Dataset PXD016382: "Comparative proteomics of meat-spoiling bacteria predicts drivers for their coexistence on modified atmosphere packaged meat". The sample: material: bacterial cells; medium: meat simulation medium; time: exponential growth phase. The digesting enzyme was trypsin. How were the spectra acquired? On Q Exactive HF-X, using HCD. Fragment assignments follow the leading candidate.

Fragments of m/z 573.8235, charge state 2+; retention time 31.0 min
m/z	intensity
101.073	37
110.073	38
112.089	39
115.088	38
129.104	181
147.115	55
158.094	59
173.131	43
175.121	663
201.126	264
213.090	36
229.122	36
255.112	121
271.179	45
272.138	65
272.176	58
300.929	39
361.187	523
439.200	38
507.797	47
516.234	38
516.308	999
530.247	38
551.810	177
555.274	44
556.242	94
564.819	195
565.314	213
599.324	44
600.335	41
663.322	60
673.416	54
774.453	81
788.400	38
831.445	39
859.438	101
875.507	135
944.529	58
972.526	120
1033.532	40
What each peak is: 175.12 y1 | 774.45 y7 | 875.51 y8 | 516.31 y9++ | 272.14 b2 | 788.40 b7 | 859.44 b8 | 972.53 b9 | 158.09 y1-NH3 | 271.18 y2-NH3 | 507.80 y9-NH3++ | 255.11 b2-NH3 | 831.45 a8 | 944.53 a9 | 564.82 p-H2O++ | 565.31 p-NH3++ | 173.13 TV-CO internal | 201.13 TV internal | 112.09 imm R-NH3
Putative peptide: DRTTVTNALR
ID confidence: near certain, 99%
Formula: C46H83N17O17
Calculated mass: 1145.6153 Da
Precursor mass error: +15.0 ppm
Cleavages seen: 6 of 9
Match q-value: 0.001